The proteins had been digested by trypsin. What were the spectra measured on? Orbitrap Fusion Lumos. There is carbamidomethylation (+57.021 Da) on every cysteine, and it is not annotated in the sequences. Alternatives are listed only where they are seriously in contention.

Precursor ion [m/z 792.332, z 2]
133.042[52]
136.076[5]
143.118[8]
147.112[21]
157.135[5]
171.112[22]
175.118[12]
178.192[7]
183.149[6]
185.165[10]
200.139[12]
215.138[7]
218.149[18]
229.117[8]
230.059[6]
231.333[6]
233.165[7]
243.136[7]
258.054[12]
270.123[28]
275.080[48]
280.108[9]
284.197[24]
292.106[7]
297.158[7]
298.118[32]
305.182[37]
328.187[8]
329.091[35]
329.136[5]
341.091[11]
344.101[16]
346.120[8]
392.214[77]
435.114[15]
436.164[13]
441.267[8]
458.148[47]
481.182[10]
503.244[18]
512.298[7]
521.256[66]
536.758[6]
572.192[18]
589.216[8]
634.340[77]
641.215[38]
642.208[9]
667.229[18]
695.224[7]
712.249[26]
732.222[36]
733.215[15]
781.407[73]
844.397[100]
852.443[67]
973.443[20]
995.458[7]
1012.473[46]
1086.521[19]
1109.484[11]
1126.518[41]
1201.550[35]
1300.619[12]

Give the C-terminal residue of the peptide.
It is lysine (K).

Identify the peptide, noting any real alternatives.
- [Gln->pyro-Glu]-QWCNCAFLESSAK (0.99)

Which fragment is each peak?
147.112 [y(1)], 218.149 [y(2)], 305.182 [y(3)], 392.214 [y(4)], 521.256 [y(5)], 634.340 [y(6)], 781.407 [y(7)], 852.443 [y(8)], 1012.473 [y(9)], 1126.518 [y(10)], 298.118 [b(2)], 458.148 [b(3)], 572.192 [b(4)], 732.222 [b(5)], 200.139 [y(2)-H2O], 503.244 [y(5)-H2O], 995.458 [y(9)-NH3], 1109.484 [y(10)-NH3], 280.108 [b(2)-H2O], 270.123 [a(2)], 215.138 [internal LE-CO], 243.136 [internal LE], 275.080 [internal CN], 346.120 [internal NCA], 435.114 [internal CNC], 133.042 [imm(C(cam))]